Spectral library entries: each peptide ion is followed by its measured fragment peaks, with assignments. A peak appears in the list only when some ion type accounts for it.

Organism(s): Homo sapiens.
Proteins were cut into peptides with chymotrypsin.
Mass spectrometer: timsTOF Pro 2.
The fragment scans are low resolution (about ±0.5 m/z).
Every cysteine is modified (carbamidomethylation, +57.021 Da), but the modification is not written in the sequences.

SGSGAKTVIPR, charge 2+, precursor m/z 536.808
255.18 | 10.7 (y2-17); 271.14 | 6.4 (b4-18); 272.21 | 17.6 (y2); 332.19 | 10.1 (a5); 342.17 | 10.1 (b5-18); 385.28 | 28.4 (y3)
455.81 | 15.1 (y9-18^2); 464.81 | 11.1 (y9^2); 484.35 | 30.2 (y4); 488.27 | 6.0 (b6); 493.32 | 11.8 (y10^2); 527.83 | 24.9 (p-18^2)
567.38 | 9.6 (y5-18); 585.39 | 100.0 (y5); 586.39 | 42.5 (y5 isotope); 589.32 | 13.5 (b7); 688.37 | 28.1 (b8); 713.48 | 44.0 (y6)
773.47 | 6.2 (a9); 801.44 | 5.8 (b9); 841.52 | 8.1 (y8); 842.54 | 5.7 (y8 isotope); 910.56 | 6.4 (y9-18); 928.55 | 12.4 (y9)
Estimated confidence: confident, 99%

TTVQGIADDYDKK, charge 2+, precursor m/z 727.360
302.20 | 10.0 (b3); 412.25 | 10.5 (b4-18); 430.26 | 33.5 (b4); 469.27 | 16.1 (b5-18); 487.28 | 15.6 (b5); 567.79 | 14.6 (y10-18^2)
576.80 | 25.7 (y10^2); 600.35 | 18.7 (b6); 626.33 | 48.8 (y11^2); 667.85 | 16.9 (y12-18^2); 668.34 | 11.5 (y5); 676.85 | 11.3 (y12^2)
718.37 | 28.3 (p-18^2); 783.36 | 38.4 (y6); 854.39 | 82.2 (y7); 855.39 | 34.1 (y7 isotope); 1024.49 | 100.0 (y9); 1025.49 | 59.8 (y9 isotope)
1152.54 | 19.2 (y10); 1153.54 | 13.9 (y10 isotope); 1179.51 | 10.1 (b11); 1251.58 | 14.4 (y11)
Estimated confidence: confident, 99%

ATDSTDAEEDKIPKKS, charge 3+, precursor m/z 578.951
270.14 | 3.9 (b3-18); 459.32 | 18.6 (y4); 460.32 | 6.9 (y4 isotope); 555.63 | 9.6 (y15^3); 572.84 | 9.7 (y10^2); 671.86 | 5.0 (y12-18^2)
680.87 | 19.3 (y12^2); 724.38 | 43.7 (y13^2); 772.88 | 12.0 (y14-18^2); 781.89 | 100.0 (y14^2); 832.41 | 16.7 (y15^2)
Estimated confidence: confident, 99%

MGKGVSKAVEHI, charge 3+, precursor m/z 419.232
269.19 | 50.9 (y2); 380.22 | 25.4 (b8^2 or y3-18); 398.24 | 24.9 (y3); 470.29 | 14.1 (y9^2); 473.28 | 25.3 (b5); 497.30 | 55.1 (y4)
534.33 | 24.7 (y10^2); 553.84 | 13.9 (b11-18^2 or y11-18^2); 562.85 | 100.0 (y11^2 or b11^2); 568.33 | 86.9 (y5); 696.42 | 30.8 (y6); 783.45 | 24.0 (y7)
939.52 | 28.1 (y9)
Estimated confidence: confident, 99%